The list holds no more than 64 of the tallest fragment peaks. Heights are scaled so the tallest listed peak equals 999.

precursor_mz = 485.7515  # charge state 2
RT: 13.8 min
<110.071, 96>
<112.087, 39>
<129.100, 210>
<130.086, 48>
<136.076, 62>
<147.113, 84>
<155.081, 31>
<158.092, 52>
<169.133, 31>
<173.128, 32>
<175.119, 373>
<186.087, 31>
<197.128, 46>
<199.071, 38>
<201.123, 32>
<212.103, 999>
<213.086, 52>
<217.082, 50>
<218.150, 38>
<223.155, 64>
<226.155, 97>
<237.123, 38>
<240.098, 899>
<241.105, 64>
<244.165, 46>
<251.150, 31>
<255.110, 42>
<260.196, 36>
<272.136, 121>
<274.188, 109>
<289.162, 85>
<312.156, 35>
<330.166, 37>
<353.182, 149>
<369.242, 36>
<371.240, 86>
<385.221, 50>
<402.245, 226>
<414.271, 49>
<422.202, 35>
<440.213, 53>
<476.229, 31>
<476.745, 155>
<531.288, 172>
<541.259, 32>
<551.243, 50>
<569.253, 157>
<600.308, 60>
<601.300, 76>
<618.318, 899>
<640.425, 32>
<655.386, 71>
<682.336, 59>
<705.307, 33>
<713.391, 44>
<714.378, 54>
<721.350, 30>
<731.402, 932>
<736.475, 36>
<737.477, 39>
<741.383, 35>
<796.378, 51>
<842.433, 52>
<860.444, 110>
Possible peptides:
#1 [Gln->pyro-Glu]-QAGLSEQVR: 75%
Measured neutral mass: 969.488 Da
Peak identities:
  112.09 imm R-NH3
  155.08 a2
  158.09 y1-NH3
  173.13 int LS-CO
  175.12 y1
  199.07 int SE-H2O
  201.12 int LS
  212.10 a3
  217.08 int SE
  240.10 b3
  274.19 y2
  312.16 int LSE-H2O
  330.17 int LSE
  353.18 b4
  385.22 y3-NH3
  402.25 y3
  422.20 b5-H2O
  440.21 b5
  476.75 p-H2O(2+)
  531.29 y4
  541.26 a6
  551.24 b6-H2O
  569.25 b6
  600.31 y5-H2O
  618.32 y5
  713.39 y6-H2O
  714.38 y6-NH3
  731.40 y6
  796.38 b8
  842.43 y8-NH3

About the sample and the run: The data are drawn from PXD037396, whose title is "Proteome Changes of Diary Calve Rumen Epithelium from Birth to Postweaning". Sample organism: Bos taurus. Recorded for this sample: strain: Holstein; material: rumen epithelium. Proteolysis was carried out with trypsin. Measured on Q Exactive HF (HCD).